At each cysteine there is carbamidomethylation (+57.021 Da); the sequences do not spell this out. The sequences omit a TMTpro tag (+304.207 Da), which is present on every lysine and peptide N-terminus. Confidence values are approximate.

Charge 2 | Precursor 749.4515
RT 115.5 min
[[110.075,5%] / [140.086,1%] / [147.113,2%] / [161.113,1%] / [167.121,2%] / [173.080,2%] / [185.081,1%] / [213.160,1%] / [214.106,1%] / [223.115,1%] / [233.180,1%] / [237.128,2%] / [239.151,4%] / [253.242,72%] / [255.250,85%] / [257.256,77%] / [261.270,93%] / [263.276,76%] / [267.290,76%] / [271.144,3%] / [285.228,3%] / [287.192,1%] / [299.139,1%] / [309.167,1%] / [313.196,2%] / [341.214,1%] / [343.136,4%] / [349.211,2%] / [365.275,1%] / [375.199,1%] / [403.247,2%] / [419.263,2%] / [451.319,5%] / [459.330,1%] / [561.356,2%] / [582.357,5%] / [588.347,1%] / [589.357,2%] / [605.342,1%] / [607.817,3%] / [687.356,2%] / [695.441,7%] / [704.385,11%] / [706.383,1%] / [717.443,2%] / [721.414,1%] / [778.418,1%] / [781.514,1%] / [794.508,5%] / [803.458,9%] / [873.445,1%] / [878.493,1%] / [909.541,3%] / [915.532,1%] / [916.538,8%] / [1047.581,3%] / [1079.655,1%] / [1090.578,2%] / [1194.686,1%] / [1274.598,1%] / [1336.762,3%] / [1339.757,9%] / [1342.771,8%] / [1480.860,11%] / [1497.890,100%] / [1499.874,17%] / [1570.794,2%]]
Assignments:
419.26 → b1
451.32 → y1
582.36 → y2
589.36 → b3
687.36 → b4-NH3
695.44 → y3
704.39 → b4
794.51 → y4
803.46 → b5
909.54 → y5
916.54 → b6
1047.58 → b7
1079.66 → y7
1497.89 → p
Top hit: NGLDVLMK, good
Modifications: only the fixed ones; Precursor error: +0.2 ppm; Explained intensity: 21%; Bond coverage: 6 of 7; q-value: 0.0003; Precursor neutral mass: 1496.888 Da

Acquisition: Taxonomy: Cricetulus griseus. The sample: run type: fraction series; strain: CHO-K1 GS; material: cells; extract: tryptic peptides, high pH reversed-phase fraction; fraction: fraction 3. The enzyme used for digestion was trypsin. Mass spectrometer used: timsTOF Pro.